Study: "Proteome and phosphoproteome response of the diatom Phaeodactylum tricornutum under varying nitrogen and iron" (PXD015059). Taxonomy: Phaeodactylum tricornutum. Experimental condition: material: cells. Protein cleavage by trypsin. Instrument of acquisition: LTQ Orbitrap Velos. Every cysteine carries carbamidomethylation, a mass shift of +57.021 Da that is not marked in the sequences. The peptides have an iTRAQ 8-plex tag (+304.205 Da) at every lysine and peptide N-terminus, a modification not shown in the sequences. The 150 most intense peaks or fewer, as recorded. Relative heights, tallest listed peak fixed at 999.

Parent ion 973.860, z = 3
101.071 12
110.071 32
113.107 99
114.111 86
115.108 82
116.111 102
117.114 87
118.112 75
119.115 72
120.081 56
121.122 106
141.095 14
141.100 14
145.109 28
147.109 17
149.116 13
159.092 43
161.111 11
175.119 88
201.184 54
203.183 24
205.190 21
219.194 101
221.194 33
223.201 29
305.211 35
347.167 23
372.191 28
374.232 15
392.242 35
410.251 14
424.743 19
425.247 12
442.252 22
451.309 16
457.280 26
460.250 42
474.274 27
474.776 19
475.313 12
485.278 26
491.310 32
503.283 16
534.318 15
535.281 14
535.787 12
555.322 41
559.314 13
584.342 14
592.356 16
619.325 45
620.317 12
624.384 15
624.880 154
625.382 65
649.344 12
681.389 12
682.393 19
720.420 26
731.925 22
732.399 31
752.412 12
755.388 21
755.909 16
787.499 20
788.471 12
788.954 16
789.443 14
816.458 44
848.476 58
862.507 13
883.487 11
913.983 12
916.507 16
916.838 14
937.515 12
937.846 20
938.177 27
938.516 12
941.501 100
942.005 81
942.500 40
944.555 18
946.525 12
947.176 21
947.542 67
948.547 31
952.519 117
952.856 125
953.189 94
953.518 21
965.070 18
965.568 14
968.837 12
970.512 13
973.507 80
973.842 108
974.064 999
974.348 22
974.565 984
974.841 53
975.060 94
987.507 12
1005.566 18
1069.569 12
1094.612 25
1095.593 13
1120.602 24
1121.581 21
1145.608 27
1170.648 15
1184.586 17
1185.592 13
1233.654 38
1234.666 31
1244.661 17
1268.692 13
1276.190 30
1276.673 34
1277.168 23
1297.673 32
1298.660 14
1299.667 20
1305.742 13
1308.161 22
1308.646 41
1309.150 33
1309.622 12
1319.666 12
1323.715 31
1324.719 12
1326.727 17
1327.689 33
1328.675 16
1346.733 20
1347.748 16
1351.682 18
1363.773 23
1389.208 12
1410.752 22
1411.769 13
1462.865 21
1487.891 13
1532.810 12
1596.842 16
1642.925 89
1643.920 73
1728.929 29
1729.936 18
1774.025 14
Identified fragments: Q immonium 101.071, reporter ion 113.107, reporter ion 114.111, reporter ion 115.108, reporter ion 116.111, reporter ion 117.114, reporter ion 118.112, reporter ion 119.115, reporter ion 121.122, W immonium 159.092, y1 175.119, cleaved tag 305.211, b1 392.242, y4-CH4SO^2 410.251, y4^2 442.252, b2 491.310, y6-CH4SO^2 503.283, y6^2 535.281, y6^2+i 535.787, b3 592.356, y8^2 649.344, b4 720.420, b5 848.476, y4 883.487, b6 947.542, b6+i 948.547, parent-CH4SO^3 952.519, parent-CH4SO^3+i 952.856, parent-CH4SO^3+2i 953.189, parent-CH4SO^3+3i 953.518, y6-CH4SO 1005.566, y6 1069.569, b7 1094.612, y7 1184.586, y7+i 1185.592, y8 1297.673, b9 1323.715, b9+i 1324.719, y9 1410.752, y10 1596.842
Best match: SVTQQVFTQWIIDADKM(ox)ER
Estimated probability: 99%
Alternatives: none found
Modifications: oxidation on M17; Calculated mass: 2918.5422 Da; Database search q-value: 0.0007; Source protein: Importin N-terminal domain-containing protein (PHATRDRAFT_26387, B7FVE6); Protein positions: 856-874; Protein's organism: Phaeodactylum tricornutum; Measured neutral mass: 2918.558 Da; Residues whose order the peaks leave open: T8-Q9, A14-D15, K16-E18